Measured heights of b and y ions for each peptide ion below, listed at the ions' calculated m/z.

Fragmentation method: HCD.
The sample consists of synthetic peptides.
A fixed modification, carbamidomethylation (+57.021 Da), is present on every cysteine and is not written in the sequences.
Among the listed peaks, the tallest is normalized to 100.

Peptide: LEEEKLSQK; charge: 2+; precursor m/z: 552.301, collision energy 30
m/z=861.468; i=100; id=y7,
m/z=243.134; i=61; id=b2,
m/z=495.759; i=34; id=y8²⁺,
m/z=732.425; i=29; id=y6,
m/z=990.510; i=27; id=y8,
m/z=603.382; i=22; id=y5,
m/z=431.237; i=21; id=y7²⁺,
m/z=372.177; i=12; id=b3,
m/z=147.113; i=9; id=y1,
m/z=501.219; i=9; id=b4,
m/z=957.489; i=1; id=b8

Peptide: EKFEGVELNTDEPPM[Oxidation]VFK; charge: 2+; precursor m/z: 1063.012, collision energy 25
m/z=734.391; i=100; id=y6,
m/z=1391.633; i=58; id=b12,
m/z=863.433; i=41; id=y7,
m/z=1193.551; i=38; id=y10,
m/z=1262.590; i=37; id=b11,
m/z=1435.677; i=37; id=y12,
m/z=1591.767; i=28; id=y14,
m/z=534.256; i=27; id=b4,
m/z=1306.635; i=26; id=y11,
m/z=932.472; i=24; id=b8,
m/z=819.388; i=23; id=b7,
m/z=934.443; i=23; id=y16²⁺,
m/z=405.213; i=22; id=b3,
m/z=690.346; i=20; id=b6,
m/z=978.460; i=20; id=y8,
m/z=1079.508; i=20; id=y9,
m/z=294.181; i=17; id=y2,
m/z=998.490; i=17; id=y17²⁺,
m/z=1720.810; i=15; id=y15,
m/z=916.425; i=14; id=b16²⁺,
m/z=258.145; i=9; id=b2,
m/z=1046.515; i=9; id=b9,
m/z=637.338; i=7; id=y5,
m/z=1867.878; i=7; id=y16

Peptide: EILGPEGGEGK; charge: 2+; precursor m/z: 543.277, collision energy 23
m/z=730.337; i=100; id=y8,
m/z=422.214; i=94; id=y9²⁺,
m/z=843.421; i=65; id=y9,
m/z=673.315; i=49; id=y7,
m/z=243.134; i=45; id=b2,
m/z=365.672; i=23; id=y8²⁺,
m/z=337.161; i=21; id=y7²⁺,
m/z=447.220; i=17; id=y5,
m/z=356.218; i=13; id=b3,
m/z=204.134; i=6; id=y2,
m/z=413.239; i=5; id=b4,
m/z=390.198; i=3; id=y4,
m/z=478.756; i=3; id=y10²⁺,
m/z=576.262; i=3; id=y6,
m/z=882.420; i=1; id=b9

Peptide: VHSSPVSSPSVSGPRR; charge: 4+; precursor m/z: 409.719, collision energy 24
m/z=515.275; i=100; id=y10²⁺,
m/z=428.243; i=68; id=y8²⁺,
m/z=471.759; i=21; id=y9²⁺,
m/z=411.199; i=20; id=b4,
m/z=285.831; i=18; id=y8³⁺,
m/z=508.251; i=15; id=b5,
m/z=254.629; i=9; id=b5²⁺,
m/z=379.717; i=9; id=y7²⁺,
m/z=607.320; i=8; id=b6,
m/z=237.135; i=5; id=b2,
m/z=409.226; i=5; id=y12³⁺,
m/z=175.119; i=3; id=y1,
m/z=314.842; i=2; id=y9³⁺,
m/z=324.167; i=2; id=b3,
m/z=336.201; i=2; id=y6²⁺,
m/z=347.680; i=2; id=b7²⁺,
m/z=564.810; i=2; id=y11²⁺,
m/z=694.352; i=2; id=b7,
m/z=304.164; i=1; id=b6²⁺,
m/z=572.326; i=1; id=y5

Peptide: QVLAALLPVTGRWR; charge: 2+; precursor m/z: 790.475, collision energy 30
m/z=871.490; i=100; id=y7,
m/z=228.134; i=50; id=b2,
m/z=175.119; i=25; id=y1,
m/z=676.912; i=25; id=y12²⁺,
m/z=984.574; i=25; id=y8

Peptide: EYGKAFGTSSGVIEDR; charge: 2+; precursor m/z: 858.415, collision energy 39
m/z=175.119; i=100; id=y1,
m/z=1167.564; i=92; id=y11,
m/z=1238.601; i=79; id=y12,
m/z=1020.496; i=78; id=y10,
m/z=290.146; i=41; id=y2,
m/z=862.427; i=27; id=y8,
m/z=688.362; i=16; id=y6,
m/z=963.474; i=16; id=y9,
m/z=549.267; i=14; id=b5,
m/z=532.273; i=12; id=y4,
m/z=775.394; i=12; id=y7,
m/z=1423.718; i=12; id=y14,
m/z=293.113; i=11; id=b2,
m/z=419.188; i=8; id=y3,
m/z=478.230; i=7; id=b4

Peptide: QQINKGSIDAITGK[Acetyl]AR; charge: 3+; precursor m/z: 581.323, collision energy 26
m/z=574.331; i=100; id=y5,
m/z=473.283; i=39; id=y4,
m/z=687.415; i=23; id=y6,
m/z=743.423; i=19; id=y14²⁺,
m/z=484.251; i=13; id=b4,
m/z=873.479; i=13; id=y8,
m/z=287.669; i=11; id=y5²⁺,
m/z=528.278; i=11; id=b10²⁺,
m/z=758.452; i=10; id=y7,
m/z=686.881; i=5; id=y13²⁺,
m/z=1055.548; i=5; id=b10,
m/z=344.211; i=4; id=y6²⁺,
m/z=416.262; i=4; id=y3,
m/z=584.820; i=4; id=b11²⁺,
m/z=807.452; i=4; id=y15²⁺,
m/z=257.124; i=3; id=b2,
m/z=492.759; i=3; id=b9²⁺,
m/z=175.119; i=2; id=y1,
m/z=246.156; i=1; id=y2,
m/z=629.859; i=1; id=y12²⁺

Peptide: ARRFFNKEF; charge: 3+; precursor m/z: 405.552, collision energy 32
m/z=460.764; i=100; id=b7²⁺,
m/z=166.086; i=49; id=y1,
m/z=396.717; i=36; id=b6²⁺,
m/z=525.286; i=23; id=b8²⁺,
m/z=192.627; i=6; id=b3²⁺,
m/z=339.695; i=5; id=b5²⁺,
m/z=792.426; i=5; id=b6,
m/z=266.161; i=3; id=b4²⁺,
m/z=678.383; i=3; id=b5,
m/z=228.146; i=2; id=b2,
m/z=423.224; i=2; id=y3,
m/z=494.256; i=2; id=y7²⁺,
m/z=531.315; i=1; id=b4

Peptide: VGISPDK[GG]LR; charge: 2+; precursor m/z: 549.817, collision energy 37
m/z=742.421; i=100; id=y5,
m/z=829.453; i=89; id=y6,
m/z=371.714; i=35; id=y5²⁺,
m/z=999.558; i=28; id=y8,
m/z=530.341; i=25; id=y3,
m/z=175.119; i=22; id=y1,
m/z=645.368; i=21; id=y4,
m/z=157.097; i=12; id=b2,
m/z=942.537; i=9; id=y7,
m/z=288.203; i=8; id=y2,
m/z=415.230; i=7; id=y6²⁺,
m/z=270.181; i=5; id=b3,
m/z=811.431; i=4; id=b7,
m/z=406.219; i=3; id=b7²⁺

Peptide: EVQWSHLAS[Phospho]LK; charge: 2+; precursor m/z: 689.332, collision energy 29
m/z=147.113; i=100; id=y1,
m/z=1021.487; i=91; id=y8,
m/z=357.177; i=69; id=b3,
m/z=229.118; i=46; id=b2,
m/z=835.407; i=41; id=y7,
m/z=260.197; i=37; id=y2,
m/z=880.431; i=36; id=b7,
m/z=575.276; i=34; id=y9²⁺,
m/z=748.375; i=31; id=y6,
m/z=611.316; i=23; id=y5,
m/z=951.468; i=21; id=b8,
m/z=427.195; i=17; id=y3

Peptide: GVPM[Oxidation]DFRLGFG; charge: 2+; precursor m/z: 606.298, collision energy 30
m/z=528.253; i=100; id=y9²⁺,
m/z=811.410; i=20; id=y7,
m/z=696.383; i=14; id=y6,
m/z=958.445; i=13; id=y8,
m/z=223.108; i=6; id=y2,
m/z=549.314; i=6; id=y5,
m/z=1055.498; i=4; id=y9,
m/z=157.097; i=3; id=b2,
m/z=401.185; i=3; id=b4,
m/z=479.726; i=3; id=y8²⁺,
m/z=495.247; i=3; id=b9²⁺,
m/z=280.129; i=2; id=y3,
m/z=393.213; i=2; id=y4,
m/z=410.195; i=2; id=b7²⁺,
m/z=568.781; i=2; id=b10²⁺,
m/z=989.487; i=2; id=b9,
m/z=516.212; i=1; id=b5,
m/z=819.382; i=1; id=b7

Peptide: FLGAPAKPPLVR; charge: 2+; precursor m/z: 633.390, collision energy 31
m/z=877.562; i=100; id=y8,
m/z=581.377; i=60; id=y5,
m/z=318.181; i=57; id=b3,
m/z=439.285; i=56; id=y8²⁺,
m/z=1005.620; i=27; id=y10,
m/z=503.314; i=25; id=y10²⁺,
m/z=261.160; i=18; id=b2,
m/z=559.856; i=13; id=y11²⁺,
m/z=389.218; i=11; id=b4,
m/z=175.119; i=10; id=y1,
m/z=709.472; i=10; id=y6,
m/z=780.509; i=9; id=y7,
m/z=474.803; i=7; id=y9²⁺,
m/z=355.240; i=4; id=y6²⁺,
m/z=484.324; i=2; id=y4,
m/z=557.308; i=2; id=b6,
m/z=685.403; i=2; id=b7,
m/z=948.599; i=2; id=y9,
m/z=1091.661; i=1; id=b11

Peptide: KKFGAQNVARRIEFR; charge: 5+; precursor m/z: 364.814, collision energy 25
m/z=430.246; i=100; id=y10³⁺,
m/z=387.560; i=54; id=y9³⁺,
m/z=472.932; i=44; id=y12³⁺,
m/z=453.925; i=27; id=y11³⁺,
m/z=521.955; i=25; id=y13³⁺,
m/z=129.102; i=13; id=b2²⁺,
m/z=322.187; i=7; id=y2,
m/z=349.545; i=4; id=y8³⁺,
m/z=360.711; i=4; id=y5²⁺,
m/z=175.119; i=3; id=y1,
m/z=266.666; i=2; id=b5²⁺,
m/z=316.523; i=2; id=y7³⁺,
m/z=387.716; i=2; id=b7²⁺,
m/z=231.147; i=1; id=b4²⁺,
m/z=437.251; i=1; id=b8²⁺,
m/z=451.230; i=1; id=y3,
m/z=564.314; i=1; id=y4